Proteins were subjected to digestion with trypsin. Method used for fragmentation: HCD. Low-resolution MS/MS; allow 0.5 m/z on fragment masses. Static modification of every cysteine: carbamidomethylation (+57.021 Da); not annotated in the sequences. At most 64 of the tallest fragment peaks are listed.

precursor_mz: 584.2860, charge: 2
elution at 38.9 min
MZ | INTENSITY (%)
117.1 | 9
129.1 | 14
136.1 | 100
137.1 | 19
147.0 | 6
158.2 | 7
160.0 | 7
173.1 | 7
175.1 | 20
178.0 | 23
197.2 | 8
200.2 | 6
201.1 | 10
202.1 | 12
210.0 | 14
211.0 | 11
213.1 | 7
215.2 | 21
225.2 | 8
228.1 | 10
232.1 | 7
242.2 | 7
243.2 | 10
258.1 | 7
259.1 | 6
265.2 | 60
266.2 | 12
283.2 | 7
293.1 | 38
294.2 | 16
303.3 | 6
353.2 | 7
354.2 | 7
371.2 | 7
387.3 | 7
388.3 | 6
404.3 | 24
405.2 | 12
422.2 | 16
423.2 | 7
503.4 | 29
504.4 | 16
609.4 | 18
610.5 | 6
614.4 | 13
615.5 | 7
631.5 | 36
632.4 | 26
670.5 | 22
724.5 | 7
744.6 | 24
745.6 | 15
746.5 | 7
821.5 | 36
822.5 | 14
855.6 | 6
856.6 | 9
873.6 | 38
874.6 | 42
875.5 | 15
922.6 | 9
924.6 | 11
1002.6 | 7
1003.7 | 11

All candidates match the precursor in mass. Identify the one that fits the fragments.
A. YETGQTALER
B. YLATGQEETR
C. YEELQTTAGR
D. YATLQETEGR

Chosen: C (YEELQTTAGR).

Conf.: confident
Matched peaks: 265.2 a2+, 293.1 b2+, 404.3 y4+, 215.2 y2-NH3+, 175.1 y1+, 422.2 b3+, 875.5 y8+, 387.3 y4-NH3+, 158.2 y1-NH3+, 232.1 y2+, 303.3 y3+